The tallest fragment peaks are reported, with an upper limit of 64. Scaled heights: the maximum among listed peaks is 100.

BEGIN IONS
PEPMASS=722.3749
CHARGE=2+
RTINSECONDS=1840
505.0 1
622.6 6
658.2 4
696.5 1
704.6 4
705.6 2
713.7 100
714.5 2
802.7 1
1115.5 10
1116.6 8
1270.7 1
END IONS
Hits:
#1 EAKPSENAILTDR (probable, 90%)
PTMs: none
Molecular formula: C60H102N18O23
Calculated mass: 1442.7365 Da
Intensity explained: 91%
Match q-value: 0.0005
Protein: Polyribonucleotide nucleotidyltransferase (pnp, A0A1M6CEG3)
Position in protein: 79-91
Protein's organism: Butyrivibrio fibrisolvens
Peaks accounted for: y11++ = 622.6, y12++ = 658.2, prec-H2O++ = 713.7, y10 = 1115.5, y10 13C = 1116.6

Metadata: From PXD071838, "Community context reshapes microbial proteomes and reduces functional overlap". Digestion: trypsin. Frag. method: CID. Fragment tolerance: 0.5 m/z.